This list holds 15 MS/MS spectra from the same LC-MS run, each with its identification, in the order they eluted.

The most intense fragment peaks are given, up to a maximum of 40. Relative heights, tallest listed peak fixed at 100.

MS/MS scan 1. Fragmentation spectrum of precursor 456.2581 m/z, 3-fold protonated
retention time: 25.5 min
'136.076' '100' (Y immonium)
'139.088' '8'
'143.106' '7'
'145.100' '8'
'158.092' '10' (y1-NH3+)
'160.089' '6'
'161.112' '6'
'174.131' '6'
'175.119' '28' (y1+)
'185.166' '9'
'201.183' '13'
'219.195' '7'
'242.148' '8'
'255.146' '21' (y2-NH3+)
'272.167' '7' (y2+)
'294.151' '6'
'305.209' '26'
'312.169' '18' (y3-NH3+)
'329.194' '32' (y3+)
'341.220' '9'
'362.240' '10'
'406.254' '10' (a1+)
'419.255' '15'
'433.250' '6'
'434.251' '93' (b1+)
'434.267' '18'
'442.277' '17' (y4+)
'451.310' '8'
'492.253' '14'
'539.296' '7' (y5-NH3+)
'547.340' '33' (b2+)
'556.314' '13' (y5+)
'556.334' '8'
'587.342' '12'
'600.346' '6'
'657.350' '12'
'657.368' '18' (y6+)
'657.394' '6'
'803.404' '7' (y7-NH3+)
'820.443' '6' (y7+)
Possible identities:
- [+304.2054]-EIYTNLGPR (confidence 99%)
Elemental formula: C54[13C]7H99N16[15N]O18; Matched intensity: 64%; Observed mass: 1365.752 Da; Stretches of unproven order: none

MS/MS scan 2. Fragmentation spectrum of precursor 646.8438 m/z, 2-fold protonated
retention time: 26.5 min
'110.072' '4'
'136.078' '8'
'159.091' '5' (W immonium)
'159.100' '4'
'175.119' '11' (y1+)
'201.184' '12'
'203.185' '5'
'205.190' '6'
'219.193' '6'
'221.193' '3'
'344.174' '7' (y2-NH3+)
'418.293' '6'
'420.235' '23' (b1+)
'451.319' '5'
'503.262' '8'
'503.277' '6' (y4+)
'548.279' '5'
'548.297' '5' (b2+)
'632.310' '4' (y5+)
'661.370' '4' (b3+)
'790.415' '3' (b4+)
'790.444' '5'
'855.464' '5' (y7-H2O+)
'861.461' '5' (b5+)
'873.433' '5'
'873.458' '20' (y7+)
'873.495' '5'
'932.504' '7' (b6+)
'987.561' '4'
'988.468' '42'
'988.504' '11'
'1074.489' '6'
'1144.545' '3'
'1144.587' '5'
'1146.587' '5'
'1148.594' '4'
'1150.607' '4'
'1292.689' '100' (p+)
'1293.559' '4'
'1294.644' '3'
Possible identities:
- [+304.2054]-DQIEAAWR (confidence 99%)
Elemental formula: C50[13C]7H89N16[15N]O17; Matched intensity: 54%; Source protein: Link domain-containing protein (LYVE1, A0ABI7YI33); Observed mass: 1291.673 Da; Stretches of unproven order: none

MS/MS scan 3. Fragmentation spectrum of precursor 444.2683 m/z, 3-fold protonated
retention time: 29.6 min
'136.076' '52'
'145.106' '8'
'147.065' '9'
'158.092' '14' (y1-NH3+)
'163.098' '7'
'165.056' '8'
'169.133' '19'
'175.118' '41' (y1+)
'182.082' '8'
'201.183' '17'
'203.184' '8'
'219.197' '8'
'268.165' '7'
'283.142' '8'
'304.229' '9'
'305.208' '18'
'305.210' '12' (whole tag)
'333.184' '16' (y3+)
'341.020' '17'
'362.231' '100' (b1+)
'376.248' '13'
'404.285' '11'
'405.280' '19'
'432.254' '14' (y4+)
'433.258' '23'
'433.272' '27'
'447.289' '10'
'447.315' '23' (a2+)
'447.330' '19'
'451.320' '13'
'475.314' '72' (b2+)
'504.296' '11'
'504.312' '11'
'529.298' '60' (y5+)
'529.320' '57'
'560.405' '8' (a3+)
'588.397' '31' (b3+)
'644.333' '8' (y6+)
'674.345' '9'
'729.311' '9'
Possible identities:
- [+304.2054]-GLLVDPVGTR (confidence 99%)
Elemental formula: C52[13C]7H103N16[15N]O17; Matched intensity: 48%; Source protein: Golgin A3 (GOLGA3, A0ABI8A1W2); Observed mass: 1329.783 Da; Stretches of unproven order: G8-T9

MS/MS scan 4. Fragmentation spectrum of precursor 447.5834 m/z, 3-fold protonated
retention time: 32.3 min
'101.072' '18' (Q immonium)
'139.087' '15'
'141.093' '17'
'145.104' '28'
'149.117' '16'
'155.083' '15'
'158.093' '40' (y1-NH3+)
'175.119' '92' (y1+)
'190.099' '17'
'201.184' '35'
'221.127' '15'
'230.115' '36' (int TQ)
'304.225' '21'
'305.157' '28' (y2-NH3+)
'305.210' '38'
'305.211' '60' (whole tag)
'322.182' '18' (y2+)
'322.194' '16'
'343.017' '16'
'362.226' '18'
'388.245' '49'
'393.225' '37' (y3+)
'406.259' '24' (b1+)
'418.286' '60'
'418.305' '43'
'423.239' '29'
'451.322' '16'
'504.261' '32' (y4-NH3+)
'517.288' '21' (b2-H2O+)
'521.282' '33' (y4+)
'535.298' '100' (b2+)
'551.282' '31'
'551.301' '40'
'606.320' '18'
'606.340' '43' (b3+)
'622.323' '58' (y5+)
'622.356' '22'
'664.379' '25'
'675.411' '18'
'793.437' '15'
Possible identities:
- [+304.2054]-TEALTQAFR (confidence 99%)
Elemental formula: C52[13C]7H97N16[15N]O18; Matched intensity: 50%; Source protein: RuvB-like helicase (RUVBL2, A0ABI7YDC1); Observed mass: 1339.728 Da; Stretches of unproven order: none

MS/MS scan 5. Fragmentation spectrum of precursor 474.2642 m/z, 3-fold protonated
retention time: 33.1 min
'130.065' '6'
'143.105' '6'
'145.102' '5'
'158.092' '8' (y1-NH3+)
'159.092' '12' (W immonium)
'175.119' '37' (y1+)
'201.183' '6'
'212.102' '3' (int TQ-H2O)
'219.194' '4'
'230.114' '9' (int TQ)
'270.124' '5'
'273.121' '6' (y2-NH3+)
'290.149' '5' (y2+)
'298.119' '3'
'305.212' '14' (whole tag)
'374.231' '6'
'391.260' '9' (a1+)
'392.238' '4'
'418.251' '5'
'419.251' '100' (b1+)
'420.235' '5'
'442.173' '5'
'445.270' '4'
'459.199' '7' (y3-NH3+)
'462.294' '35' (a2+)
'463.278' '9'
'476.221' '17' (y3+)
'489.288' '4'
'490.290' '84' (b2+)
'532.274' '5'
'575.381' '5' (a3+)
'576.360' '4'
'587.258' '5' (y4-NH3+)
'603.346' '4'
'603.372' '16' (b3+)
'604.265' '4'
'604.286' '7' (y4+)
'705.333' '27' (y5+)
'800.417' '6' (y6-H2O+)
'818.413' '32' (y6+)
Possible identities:
- [+304.2054]-NAILTQWDR (confidence 99%)
Elemental formula: C56[13C]7H101N18[15N]O18; Matched intensity: 82%; Observed mass: 1419.771 Da; Stretches of unproven order: none

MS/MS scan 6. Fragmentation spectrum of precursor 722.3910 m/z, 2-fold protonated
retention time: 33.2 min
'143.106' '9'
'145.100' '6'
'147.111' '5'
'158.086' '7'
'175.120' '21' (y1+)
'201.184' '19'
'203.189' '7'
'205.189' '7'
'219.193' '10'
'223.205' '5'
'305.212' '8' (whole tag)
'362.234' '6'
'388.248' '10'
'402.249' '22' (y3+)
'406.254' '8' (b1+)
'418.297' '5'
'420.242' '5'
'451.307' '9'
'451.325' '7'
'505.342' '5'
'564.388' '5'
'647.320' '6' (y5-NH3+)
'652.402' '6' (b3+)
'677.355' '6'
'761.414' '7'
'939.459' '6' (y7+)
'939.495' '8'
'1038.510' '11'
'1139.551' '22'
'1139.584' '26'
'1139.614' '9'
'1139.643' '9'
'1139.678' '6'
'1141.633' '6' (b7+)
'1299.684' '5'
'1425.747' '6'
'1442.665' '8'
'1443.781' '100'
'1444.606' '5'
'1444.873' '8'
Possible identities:
- [+304.2054]-TVFQFDVQR (confidence 99%)
Elemental formula: C59[13C]7H102N17[15N]O18; Matched intensity: 19%; Source protein: Nardilysin convertase (NRDC, A0ABI7Y192); Observed mass: 1442.767 Da; Stretches of unproven order: Q4-D6

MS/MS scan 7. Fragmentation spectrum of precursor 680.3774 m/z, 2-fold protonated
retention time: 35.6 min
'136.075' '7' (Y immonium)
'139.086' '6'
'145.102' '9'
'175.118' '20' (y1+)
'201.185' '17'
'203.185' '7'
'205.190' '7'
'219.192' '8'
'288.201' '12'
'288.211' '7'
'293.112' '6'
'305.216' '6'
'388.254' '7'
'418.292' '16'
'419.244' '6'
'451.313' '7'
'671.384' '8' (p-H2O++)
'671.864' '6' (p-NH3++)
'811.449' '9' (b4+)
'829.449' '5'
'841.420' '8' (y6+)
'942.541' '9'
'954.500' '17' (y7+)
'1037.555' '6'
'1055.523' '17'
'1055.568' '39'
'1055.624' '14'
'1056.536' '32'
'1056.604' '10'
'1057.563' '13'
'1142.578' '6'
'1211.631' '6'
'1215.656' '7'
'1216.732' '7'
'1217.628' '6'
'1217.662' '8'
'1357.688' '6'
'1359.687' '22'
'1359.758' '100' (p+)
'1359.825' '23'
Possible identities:
- [+304.2054]-TLYEVFQR (confidence 90%)
Elemental formula: C56[13C]7H98N15[15N]O17; Matched intensity: 33%; Source protein: Long-chain-fatty-acid--CoA ligase (ACSL5, A0ABI7W132); Observed mass: 1358.740 Da; Stretches of unproven order: Y3-E4, V5-Q7

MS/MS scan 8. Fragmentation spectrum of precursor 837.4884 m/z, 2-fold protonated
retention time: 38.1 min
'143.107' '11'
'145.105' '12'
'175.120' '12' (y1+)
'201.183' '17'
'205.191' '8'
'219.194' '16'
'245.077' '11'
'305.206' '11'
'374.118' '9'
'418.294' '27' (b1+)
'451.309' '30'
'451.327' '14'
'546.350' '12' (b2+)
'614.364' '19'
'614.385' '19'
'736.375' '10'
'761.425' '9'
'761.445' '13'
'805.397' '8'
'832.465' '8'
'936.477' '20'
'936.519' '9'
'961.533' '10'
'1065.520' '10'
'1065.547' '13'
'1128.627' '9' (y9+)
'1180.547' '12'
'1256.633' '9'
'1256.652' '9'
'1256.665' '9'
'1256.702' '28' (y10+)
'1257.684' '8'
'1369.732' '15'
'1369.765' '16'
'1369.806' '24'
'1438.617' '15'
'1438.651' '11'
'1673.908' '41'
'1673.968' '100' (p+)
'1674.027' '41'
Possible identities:
- [+304.2054]-IQLQIQETLQR (confidence 90%)
Elemental formula: C66[13C]7H128N21[15N]O22; Matched intensity: 28%; Source protein: Nucleoporin 155 (NUP155, A0ABI7ZY25); Observed mass: 1672.962 Da; Stretches of unproven order: L3-Q10

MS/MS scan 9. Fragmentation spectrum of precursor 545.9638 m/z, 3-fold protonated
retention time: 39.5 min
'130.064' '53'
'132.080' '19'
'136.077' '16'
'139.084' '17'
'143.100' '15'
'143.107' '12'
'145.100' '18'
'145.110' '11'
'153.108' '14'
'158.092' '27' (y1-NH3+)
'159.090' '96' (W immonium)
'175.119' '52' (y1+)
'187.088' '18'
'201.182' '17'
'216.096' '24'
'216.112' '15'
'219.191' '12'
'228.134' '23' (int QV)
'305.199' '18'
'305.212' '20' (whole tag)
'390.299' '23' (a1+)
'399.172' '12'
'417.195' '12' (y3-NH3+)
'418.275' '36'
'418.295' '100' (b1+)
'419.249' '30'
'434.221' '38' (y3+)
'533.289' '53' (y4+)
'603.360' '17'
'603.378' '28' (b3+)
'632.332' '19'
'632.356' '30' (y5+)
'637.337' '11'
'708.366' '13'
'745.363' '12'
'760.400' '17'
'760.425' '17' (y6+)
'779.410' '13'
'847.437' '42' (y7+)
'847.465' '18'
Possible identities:
- [+304.2054]-IQGWSQVVQMR (confidence 99%)
Elemental formula: C65[13C]7H118N21[15N]O19S; Matched intensity: 54%; Source protein: Cytochrome P450 family 7 subfamily B member 1 (CYP7B1, A0ABI7WC36); Observed mass: 1634.870 Da; Stretches of unproven order: Q2-G3, Q9-M10

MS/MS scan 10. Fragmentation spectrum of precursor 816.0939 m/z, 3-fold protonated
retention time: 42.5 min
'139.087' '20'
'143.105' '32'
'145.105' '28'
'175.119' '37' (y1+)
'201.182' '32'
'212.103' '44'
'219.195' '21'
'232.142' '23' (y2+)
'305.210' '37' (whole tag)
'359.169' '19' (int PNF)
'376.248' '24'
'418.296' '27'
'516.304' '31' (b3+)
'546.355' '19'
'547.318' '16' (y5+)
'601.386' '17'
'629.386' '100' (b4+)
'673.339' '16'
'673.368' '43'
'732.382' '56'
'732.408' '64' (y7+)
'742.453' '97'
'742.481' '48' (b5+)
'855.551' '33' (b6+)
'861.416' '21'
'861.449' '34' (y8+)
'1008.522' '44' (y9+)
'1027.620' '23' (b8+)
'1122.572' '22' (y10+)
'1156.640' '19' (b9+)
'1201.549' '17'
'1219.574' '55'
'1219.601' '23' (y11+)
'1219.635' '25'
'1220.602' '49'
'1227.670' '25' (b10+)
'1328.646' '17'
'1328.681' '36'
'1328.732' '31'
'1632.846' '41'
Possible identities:
- [+304.2054]-PGGLLLGDEAPNFEANTTIGR (confidence 99%)
Elemental formula: C100[13C]7H172N29[15N]O35; Matched intensity: 44%; Source protein: Peroxiredoxin-6 (PRDX6, A0ABI7WE97); Observed mass: 2445.260 Da; Stretches of unproven order: P1-G3, G7-D8, A15-N16, T17-I19

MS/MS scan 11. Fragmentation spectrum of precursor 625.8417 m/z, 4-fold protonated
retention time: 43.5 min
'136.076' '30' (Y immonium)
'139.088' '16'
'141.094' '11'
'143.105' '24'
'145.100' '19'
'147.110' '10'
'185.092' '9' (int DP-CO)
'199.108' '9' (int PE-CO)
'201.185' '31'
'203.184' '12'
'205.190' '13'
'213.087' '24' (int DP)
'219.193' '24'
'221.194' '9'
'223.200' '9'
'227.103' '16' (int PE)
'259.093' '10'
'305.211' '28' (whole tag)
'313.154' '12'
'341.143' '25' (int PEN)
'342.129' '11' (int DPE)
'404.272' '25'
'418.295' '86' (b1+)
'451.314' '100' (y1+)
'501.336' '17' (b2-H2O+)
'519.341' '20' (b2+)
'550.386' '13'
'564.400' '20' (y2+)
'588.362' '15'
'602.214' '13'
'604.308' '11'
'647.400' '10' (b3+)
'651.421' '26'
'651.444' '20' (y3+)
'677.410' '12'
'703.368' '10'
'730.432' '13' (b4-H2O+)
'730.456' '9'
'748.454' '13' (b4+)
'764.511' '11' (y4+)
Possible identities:
- [+304.2054]-ITQTAEGLDPENYLSIK[+304.2054] (confidence 99%)
Elemental formula: C97[13C]14H182N26[15N]2O36; Matched intensity: 58%; Source protein: Nidogen 2 (NID2, A0ABI7WFQ2); Observed mass: 2499.338 Da; Stretches of unproven order: A5-Y13

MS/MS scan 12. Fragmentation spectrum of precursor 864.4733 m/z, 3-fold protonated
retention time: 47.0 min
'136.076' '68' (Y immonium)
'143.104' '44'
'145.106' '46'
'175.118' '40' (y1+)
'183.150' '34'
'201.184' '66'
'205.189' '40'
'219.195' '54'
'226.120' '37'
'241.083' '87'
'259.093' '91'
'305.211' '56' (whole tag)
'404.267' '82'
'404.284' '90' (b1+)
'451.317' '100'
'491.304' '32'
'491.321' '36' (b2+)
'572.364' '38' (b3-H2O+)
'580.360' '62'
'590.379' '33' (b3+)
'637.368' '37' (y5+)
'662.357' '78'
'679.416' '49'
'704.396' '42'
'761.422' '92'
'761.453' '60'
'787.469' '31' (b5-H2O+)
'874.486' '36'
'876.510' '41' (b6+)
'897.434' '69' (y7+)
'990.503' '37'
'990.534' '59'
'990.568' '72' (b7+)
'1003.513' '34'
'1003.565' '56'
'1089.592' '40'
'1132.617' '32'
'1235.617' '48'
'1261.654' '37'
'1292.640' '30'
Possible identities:
- [+304.2054]-VSVNTANVPLGPQLMEVTVYR (confidence 90%)
Elemental formula: C108[13C]7H191N30[15N]O34S; Matched intensity: 29%; Source protein: PKD domain-containing protein (GPNMB, A0ABI7XZD3); Observed mass: 2590.398 Da; Stretches of unproven order: N4-A6, V8-L14, M15-E16, V17-Y20

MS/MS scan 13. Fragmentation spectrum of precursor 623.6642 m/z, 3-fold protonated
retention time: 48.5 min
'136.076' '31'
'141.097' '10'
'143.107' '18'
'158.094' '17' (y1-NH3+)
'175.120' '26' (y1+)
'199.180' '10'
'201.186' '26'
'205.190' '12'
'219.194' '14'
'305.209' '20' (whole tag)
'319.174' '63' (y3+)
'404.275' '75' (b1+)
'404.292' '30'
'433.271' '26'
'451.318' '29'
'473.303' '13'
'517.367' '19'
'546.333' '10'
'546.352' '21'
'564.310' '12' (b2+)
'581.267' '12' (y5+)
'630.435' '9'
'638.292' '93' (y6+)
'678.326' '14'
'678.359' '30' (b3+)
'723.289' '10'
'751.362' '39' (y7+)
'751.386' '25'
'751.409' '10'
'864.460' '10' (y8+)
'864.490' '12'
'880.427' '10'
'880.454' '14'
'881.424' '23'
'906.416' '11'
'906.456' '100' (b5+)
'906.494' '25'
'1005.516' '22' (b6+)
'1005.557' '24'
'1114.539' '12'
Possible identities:
- [+304.2054]-VC[+57.0215]NLDVILGFDGSR (confidence 99%)
Elemental formula: C74[13C]7H133N22[15N]O25S; Matched intensity: 53%; Source protein: Collagen type VI alpha 3 chain (COL6A3, A0ABI7X184); Observed mass: 1867.971 Da; Stretches of unproven order: L4-D5, F10-D11, G12-S13

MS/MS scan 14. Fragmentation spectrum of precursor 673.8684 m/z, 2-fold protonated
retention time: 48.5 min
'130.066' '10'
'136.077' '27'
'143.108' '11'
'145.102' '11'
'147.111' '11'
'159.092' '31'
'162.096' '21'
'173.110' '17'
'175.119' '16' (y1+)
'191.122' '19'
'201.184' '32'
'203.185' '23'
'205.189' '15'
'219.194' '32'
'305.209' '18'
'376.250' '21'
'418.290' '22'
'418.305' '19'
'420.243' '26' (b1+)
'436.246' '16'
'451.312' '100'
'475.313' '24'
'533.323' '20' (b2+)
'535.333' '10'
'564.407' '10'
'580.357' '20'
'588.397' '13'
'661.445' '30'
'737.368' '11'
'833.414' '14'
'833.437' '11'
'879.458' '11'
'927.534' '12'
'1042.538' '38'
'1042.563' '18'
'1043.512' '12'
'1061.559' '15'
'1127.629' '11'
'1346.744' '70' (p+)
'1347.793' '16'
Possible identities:
- [+304.2054]-DIFMFITR (confidence 90%)
Elemental formula: C56[13C]7H99N14[15N]O15S; Matched intensity: 15%; Source protein: PDS5 cohesin associated factor B (PDS5B, A0ABI7ZZU5); Observed mass: 1345.722 Da; Stretches of unproven order: F3-T7

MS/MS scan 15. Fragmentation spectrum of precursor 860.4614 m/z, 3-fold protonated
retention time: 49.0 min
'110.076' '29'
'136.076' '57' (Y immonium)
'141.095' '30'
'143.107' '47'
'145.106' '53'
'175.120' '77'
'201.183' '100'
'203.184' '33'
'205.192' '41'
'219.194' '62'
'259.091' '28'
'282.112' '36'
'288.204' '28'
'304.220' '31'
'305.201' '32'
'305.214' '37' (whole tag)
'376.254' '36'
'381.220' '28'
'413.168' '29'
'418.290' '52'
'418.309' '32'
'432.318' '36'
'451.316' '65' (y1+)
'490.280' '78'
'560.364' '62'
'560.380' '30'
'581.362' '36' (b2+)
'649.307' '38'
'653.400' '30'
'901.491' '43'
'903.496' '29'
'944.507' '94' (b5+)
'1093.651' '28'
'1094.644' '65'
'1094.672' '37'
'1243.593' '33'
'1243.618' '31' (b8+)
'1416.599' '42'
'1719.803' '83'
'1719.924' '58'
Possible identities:
- [+304.2054]-LYAYEPSDVALLLDNM[+15.9949]K[+304.2054] (confidence 90%)
Elemental formula: C103[13C]14H187N25[15N]2O35S; Matched intensity: 18%; Source protein: Anterior gradient 2, protein disulphide isomerase family member (AGR2, A0ABI7W0Y4); Observed mass: 2578.362 Da; Stretches of unproven order: L1-Y2, A3-E5, P6-D8, V9-M16

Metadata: The origin of the sample is Felis catus. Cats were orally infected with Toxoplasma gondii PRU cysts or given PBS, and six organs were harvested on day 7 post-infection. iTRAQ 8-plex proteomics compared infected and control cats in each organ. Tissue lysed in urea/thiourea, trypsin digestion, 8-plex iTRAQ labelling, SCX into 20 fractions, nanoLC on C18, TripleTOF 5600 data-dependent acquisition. Proteins were digested with trypsin. The instrument in this experiment was TripleTOF 5600.